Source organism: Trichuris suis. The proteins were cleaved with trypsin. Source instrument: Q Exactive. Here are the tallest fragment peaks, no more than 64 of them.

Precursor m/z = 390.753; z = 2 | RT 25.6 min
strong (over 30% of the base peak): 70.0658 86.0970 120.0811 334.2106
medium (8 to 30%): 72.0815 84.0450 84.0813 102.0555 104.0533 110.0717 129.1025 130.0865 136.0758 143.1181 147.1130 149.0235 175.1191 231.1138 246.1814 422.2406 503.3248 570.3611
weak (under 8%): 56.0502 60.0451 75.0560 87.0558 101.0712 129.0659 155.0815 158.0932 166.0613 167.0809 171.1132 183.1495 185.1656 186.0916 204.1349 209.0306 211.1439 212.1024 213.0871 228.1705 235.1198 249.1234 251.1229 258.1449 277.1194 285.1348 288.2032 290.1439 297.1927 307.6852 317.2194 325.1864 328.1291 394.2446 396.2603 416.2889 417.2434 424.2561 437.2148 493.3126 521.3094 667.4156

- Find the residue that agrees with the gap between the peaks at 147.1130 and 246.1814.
  For a gap of 99.0684, the match is valine (V), with residue mass 99.0684.

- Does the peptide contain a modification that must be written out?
  Nope.

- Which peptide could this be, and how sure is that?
  LPGGPLVK
Conf.: almost certain
Other candidates: nothing close

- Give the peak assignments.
  70.07 (imm(P)) | 72.08 (imm(V)) | 84.08 (imm(K-NH3)) | 86.10 (imm(L/I)) | 129.10 (y1-H2O) | 130.09 (y1-NH3) | 147.11 (y1) | 155.08 (int(PG)) | 183.15 (a2) | 211.14 (b2) | 212.10 (int(PGG)) | 228.17 (y2-H2O) | 246.18 (y2) | 297.19 (a4) | 325.19 (b4) | 334.21 (y7 2+) | 394.24 (a5) | 422.24 (b5) | 521.31 (int(PGGPLV)) | 570.36 (y6) | 667.42 (y7)

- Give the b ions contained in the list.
  b2, b4 and b5.

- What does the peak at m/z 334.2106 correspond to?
  Peak at m/z 334.2106, assigned y7 2+: the last 7 residues (PGGPLVK), charge 2+.